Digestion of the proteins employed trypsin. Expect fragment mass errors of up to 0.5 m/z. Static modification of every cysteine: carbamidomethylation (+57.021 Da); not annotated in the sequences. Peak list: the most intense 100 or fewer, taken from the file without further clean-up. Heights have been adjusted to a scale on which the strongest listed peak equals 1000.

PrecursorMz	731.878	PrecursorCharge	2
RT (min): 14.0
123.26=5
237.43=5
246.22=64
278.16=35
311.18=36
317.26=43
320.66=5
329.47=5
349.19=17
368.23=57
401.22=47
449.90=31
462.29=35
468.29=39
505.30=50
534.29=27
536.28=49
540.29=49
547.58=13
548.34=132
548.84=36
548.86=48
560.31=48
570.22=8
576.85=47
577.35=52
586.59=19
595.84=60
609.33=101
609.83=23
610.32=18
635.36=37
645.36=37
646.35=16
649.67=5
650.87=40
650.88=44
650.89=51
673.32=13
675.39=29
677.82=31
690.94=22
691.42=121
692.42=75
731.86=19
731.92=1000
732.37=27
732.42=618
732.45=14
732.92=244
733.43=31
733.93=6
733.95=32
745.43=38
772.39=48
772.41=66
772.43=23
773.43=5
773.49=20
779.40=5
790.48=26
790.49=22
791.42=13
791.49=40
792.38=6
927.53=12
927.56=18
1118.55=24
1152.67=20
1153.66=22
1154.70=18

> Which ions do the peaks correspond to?
246.22,y2+
311.18,b2+
317.26,y3+
368.23,b3+
462.29,y4-H2O+
536.28,b5+
548.34,y10++
576.85,y11++
609.33,b11++
645.36,a6+
673.32,b6+
691.42,y6+
772.41,b7+
790.48,y7+
927.56,y8+
1118.55,a10+
1152.67,y11+

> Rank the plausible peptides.
YFGPAHVPNYAVK
Conf.: 0.99

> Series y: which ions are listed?
y2, y3, y6, y7, y8, y10 and y11.